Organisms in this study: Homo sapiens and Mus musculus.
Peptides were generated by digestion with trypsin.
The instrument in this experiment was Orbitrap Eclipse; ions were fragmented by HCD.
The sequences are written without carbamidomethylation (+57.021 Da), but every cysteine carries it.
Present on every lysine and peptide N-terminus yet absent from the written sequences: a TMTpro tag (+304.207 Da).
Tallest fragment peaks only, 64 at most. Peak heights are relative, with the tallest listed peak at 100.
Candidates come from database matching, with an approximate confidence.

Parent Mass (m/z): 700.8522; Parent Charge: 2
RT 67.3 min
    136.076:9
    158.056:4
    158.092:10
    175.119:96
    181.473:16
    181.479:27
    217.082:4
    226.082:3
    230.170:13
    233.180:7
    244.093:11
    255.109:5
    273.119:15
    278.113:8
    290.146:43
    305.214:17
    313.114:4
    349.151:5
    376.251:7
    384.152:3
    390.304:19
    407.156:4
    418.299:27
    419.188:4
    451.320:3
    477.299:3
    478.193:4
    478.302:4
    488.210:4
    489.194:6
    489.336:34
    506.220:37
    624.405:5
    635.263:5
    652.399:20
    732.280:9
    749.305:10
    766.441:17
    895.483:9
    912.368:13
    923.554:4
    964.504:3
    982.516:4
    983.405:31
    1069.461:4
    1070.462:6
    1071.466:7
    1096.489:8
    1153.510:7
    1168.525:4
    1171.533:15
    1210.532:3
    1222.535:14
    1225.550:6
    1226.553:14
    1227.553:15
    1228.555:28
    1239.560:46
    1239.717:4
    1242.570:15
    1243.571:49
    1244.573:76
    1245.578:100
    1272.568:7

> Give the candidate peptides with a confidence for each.
LAYNESEDR
Match probability: 99%

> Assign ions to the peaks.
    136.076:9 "Y immonium"
    158.056:4 "n/a"
    158.092:10 "y1-17"
    175.119:96 "y1"
    181.473:16 "n/a"
    181.479:27 "n/a"
    217.082:4 "int. ES"
    226.082:3 "int. NE-18"
    230.170:13 "n/a"
    233.180:7 "n/a"
    244.093:11 "int. NE"
    255.109:5 "n/a"
    273.119:15 "y2-17"
    278.113:8 "int. YN"
    290.146:43 "y2"
    305.214:17 "whole tag"
    313.114:4 "n/a"
    349.151:5 "int. AYN"
    376.251:7 "n/a"
    384.152:3 "n/a"
    390.304:19 "a1"
    407.156:4 "int. YNE"
    418.299:27 "b1"
    419.188:4 "y3"
    451.320:3 "n/a"
    477.299:3 "n/a"
    478.193:4 "int. AYNE"
    478.302:4 "n/a"
    488.210:4 "y4-18"
    489.194:6 "y4-17"
    489.336:34 "b2"
    506.220:37 "y4"
    624.405:5 "a3"
    635.263:5 "y5"
    652.399:20 "b3"
    732.280:9 "y6-17"
    749.305:10 "y6"
    766.441:17 "b4"
    895.483:9 "b5"
    912.368:13 "y7"
    923.554:4 "n/a"
    964.504:3 "b6-18"
    982.516:4 "b6"
    983.405:31 "y8"
    1069.461:4 "n/a"
    1070.462:6 "n/a"
    1071.466:7 "n/a"
    1096.489:8 "n/a"
    1153.510:7 "n/a"
    1168.525:4 "n/a"
    1171.533:15 "n/a"
    1210.532:3 "n/a"
    1222.535:14 "n/a"
    1225.550:6 "n/a"
    1226.553:14 "n/a"
    1227.553:15 "n/a"
    1228.555:28 "n/a"
    1239.560:46 "n/a"
    1239.717:4 "n/a"
    1242.570:15 "n/a"
    1243.571:49 "n/a"
    1244.573:76 "n/a"
    1245.578:100 "n/a"
    1272.568:7 "n/a"